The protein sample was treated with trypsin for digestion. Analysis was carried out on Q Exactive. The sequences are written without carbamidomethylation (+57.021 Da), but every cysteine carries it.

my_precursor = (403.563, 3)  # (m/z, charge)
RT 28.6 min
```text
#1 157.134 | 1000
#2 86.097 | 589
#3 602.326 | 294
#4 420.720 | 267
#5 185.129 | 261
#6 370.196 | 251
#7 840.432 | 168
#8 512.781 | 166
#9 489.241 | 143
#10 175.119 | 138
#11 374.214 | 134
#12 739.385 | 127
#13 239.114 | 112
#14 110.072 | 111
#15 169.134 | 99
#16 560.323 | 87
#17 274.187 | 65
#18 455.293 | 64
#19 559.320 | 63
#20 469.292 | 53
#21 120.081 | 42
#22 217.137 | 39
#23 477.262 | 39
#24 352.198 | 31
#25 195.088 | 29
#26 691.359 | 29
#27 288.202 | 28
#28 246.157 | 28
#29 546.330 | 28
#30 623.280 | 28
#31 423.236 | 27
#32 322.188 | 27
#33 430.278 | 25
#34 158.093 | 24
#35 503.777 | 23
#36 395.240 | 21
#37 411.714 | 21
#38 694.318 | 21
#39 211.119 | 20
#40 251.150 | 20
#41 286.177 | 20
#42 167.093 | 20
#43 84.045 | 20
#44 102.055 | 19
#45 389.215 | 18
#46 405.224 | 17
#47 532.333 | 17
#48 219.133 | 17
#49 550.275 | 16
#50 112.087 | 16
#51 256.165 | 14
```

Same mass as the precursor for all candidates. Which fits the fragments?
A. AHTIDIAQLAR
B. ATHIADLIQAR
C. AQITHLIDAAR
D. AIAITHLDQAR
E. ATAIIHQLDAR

AIAITHLDQAR, option D.

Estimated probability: 99%
Peak annotations:
84.045: imm Q-NH3
86.097: imm L/I
110.072: imm H
112.087: imm R-NH3
157.134: a2+
158.093: y1-NH3+
175.119: y1+
185.129: b2+
211.119: int TH-CO
239.114: int TH
246.157: y2+
251.150: int HL
256.165: b3+
286.177: int AIT
352.198: int ITH
370.196: y6++
374.214: y3+
411.714: y7-H2O++
420.720: y7++
423.236: int AITH
477.262: y8++
489.241: y4+
503.777: y9-H2O++
512.781: y9++
560.323: y10-H2O++
602.326: y5+
739.385: y6+
840.432: y7+